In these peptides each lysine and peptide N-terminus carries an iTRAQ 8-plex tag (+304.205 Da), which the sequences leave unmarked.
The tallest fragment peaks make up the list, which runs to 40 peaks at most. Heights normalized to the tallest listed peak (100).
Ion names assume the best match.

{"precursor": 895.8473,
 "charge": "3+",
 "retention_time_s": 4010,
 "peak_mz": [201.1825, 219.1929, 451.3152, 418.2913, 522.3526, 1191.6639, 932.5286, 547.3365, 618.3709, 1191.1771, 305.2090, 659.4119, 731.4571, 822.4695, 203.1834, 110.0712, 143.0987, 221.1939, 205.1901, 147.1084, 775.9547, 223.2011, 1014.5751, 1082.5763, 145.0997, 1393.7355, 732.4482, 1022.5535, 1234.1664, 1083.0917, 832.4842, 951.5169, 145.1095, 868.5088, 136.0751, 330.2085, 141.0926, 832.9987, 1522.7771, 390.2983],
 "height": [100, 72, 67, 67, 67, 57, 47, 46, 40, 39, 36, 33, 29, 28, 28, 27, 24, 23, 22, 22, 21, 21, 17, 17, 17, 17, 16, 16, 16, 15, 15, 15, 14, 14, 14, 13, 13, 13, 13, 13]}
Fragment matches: y1 451.32 | y2 522.35 | y3 659.41 | y3++ 330.21 | y4 822.47 | y5 951.52 | y6 1022.55 | y11 1393.74 | y12 1522.78 | b1 418.29 | b2 547.34 | b3 618.37 | b4 731.46 | b10++ 775.95 | b11++ 832.48 | b13++ 932.53 | b15++ 1082.58 | a1 390.30 | internal-LKEG 732.45 | H immonium 110.07 | Y immonium 136.08 | intact tag 305.21
Peptide call: LEALKEGGGSLAEYHAK, high, 99%
Calculated monoisotopic mass: 2684.5265 Da; Share of listed intensity explained: 55%; Order not shown by the fragments: G7-S10

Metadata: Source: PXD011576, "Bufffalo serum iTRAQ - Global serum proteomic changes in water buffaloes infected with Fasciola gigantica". The sample derives from Bos taurus. Serum depleted of abundant proteins (ProteoMiner), trypsin digested, iTRAQ 8-plex labelled, pooled, high-pH reversed-phase fractionated; nanoLC C18 on Orbitrap Fusion Lumos, positive DDA. Conditions of this sample: material: serum; extract: abundant protein depletion (ProteoMiner), tryptic peptides. Peptides were generated by digestion with trypsin. Frag. method: HCD.